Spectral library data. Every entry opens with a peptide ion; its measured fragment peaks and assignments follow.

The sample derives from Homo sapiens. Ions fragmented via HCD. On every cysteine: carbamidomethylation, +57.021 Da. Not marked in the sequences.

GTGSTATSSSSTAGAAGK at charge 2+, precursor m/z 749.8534
114.918 38 | 129.102 79 (y1-H2O) | 147.113 46 (y1) | 147.909 40 | 159.077 70 (b2) | 198.087 73 (b3-H2O) | 204.134 199 (y2) | 228.095 38
258.108 70 | 275.171 294 (y3) | 285.118 65 (b4-H2O) | 302.411 39 | 303.129 92 (b4) | 353.899 40 | 368.155 86 | 386.168 92 (b5-H2O)
403.230 219 (y5) | 404.179 48 (b5) | 429.212 41 | 439.194 239 | 457.203 321 (b6-H2O) | 475.216 148 (b6) | 540.238 65 | 558.251 205 (b7-H2O)
575.312 64 (y7) | 577.260 61 | 589.785 91 (y14-H2O 2+) | 627.267 63 | 661.816 63 (y16-H2O 2+) | 662.346 63 (y8) | 722.832 54 | 731.838 169
740.845 346 (precursor-H2O 2+) | 741.487 80 | 836.410 493 (y10) | 923.442 863 (y11) | 1024.492 999 (y12) | 1025.483 333 | 1095.532 450 (y13) | 1196.568 238 (y14)
Est. probability: 99%